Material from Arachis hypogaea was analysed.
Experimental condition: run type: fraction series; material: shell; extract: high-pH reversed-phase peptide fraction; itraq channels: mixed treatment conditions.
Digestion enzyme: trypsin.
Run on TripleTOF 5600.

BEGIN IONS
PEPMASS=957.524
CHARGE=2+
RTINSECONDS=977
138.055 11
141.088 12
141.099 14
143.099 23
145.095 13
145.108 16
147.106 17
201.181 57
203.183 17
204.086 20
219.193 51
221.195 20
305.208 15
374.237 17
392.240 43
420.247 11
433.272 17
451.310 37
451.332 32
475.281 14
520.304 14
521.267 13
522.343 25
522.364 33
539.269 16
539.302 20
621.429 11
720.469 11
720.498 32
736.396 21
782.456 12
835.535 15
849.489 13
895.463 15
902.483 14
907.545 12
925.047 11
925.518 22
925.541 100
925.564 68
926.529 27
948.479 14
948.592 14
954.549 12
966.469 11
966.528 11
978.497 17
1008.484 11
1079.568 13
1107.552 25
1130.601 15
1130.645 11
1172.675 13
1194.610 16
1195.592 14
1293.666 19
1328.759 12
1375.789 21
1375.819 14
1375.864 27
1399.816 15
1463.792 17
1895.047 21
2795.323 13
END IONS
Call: (+304.21)-SM(+15.99)PTSAALDVVAK(+304.21) (0.99)
Explained intensity: 25%
Bond coverage: 9 of 12
Organism: Arachis hypogaea
Residues whose order the peaks leave open: P3-A6
Labelled peaks:
ion	m/z
y1	451.310
y2	522.364
y3	621.429
y4	720.498
y5	835.535
y6	948.592
y11	1375.819
b1	392.240
b6	895.463
b7	966.469
b8	1079.568
b9	1194.610
b10	1293.666
b12	1463.792
b2-H2O	521.267
b7-H2O	948.479
b9-CH4SO	1130.601